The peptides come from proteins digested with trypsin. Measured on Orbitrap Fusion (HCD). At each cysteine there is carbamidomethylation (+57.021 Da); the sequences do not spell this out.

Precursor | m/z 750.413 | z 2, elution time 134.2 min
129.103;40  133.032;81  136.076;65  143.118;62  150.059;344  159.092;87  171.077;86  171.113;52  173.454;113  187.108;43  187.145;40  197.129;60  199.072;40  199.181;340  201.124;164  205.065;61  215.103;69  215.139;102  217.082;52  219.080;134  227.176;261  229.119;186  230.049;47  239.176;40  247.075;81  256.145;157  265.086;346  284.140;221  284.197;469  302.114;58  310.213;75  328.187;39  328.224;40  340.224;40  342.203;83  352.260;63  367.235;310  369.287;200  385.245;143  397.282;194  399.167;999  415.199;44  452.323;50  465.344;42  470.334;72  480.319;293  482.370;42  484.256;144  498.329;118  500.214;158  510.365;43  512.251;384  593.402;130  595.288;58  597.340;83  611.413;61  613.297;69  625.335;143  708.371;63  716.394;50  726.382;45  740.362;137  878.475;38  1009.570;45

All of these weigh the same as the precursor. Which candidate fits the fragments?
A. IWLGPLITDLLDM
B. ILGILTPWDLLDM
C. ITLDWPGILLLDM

Candidate B: ILGILTPWDLLDM. The b and y ion matches total 3 for A, 8 for B and 6 for C.

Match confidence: confident
Identified fragments: 150.059 y1, 159.092 imm. W, 199.181 a2, 227.176 b2, 247.075 y2-H2O, 265.086 y2, 284.197 b3, 310.213 int ILT-H2O, 328.224 int ILT, 342.203 int DLL, 369.287 a4, 385.245 int GILT, 397.282 b4, 399.167 int PWD, 415.199 int WDL, 482.370 a5, 500.214 int TPWD, 510.365 b5, 512.251 int PWDL, 593.402 b6-H2O, 611.413 b6, 625.335 int PWDLL, 740.362 int PWDLLD, 1009.570 b9